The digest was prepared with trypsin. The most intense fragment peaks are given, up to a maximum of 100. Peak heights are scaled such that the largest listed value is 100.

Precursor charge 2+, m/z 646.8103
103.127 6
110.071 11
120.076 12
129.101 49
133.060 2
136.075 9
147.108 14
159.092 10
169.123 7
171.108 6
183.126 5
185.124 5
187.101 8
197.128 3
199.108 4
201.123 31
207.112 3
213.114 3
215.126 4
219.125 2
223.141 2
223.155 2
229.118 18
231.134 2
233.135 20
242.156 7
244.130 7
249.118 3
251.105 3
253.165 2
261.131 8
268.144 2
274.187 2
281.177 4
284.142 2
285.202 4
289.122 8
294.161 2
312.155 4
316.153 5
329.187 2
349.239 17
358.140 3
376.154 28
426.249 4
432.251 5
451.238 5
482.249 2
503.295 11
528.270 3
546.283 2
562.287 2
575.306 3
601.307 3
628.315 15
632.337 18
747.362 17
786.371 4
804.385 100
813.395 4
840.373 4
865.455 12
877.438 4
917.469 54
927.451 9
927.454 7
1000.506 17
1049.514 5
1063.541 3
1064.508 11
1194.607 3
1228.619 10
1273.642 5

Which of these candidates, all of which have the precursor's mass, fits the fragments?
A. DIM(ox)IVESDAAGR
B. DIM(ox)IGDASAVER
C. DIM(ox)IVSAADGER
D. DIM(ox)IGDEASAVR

Which one? D, DIM(ox)IGDEASAVR.

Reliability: 0.99
Fragment ions:
804.385 y8
917.469 y9
201.123 a2
376.154 b3
632.337 y6
229.118 b2
1000.506 y10-CH4SO
747.362 y7
1064.508 y10
503.295 y5
786.371 y8-H2O
312.155 b3-CH4SO
358.140 b3-H2O
274.187 y2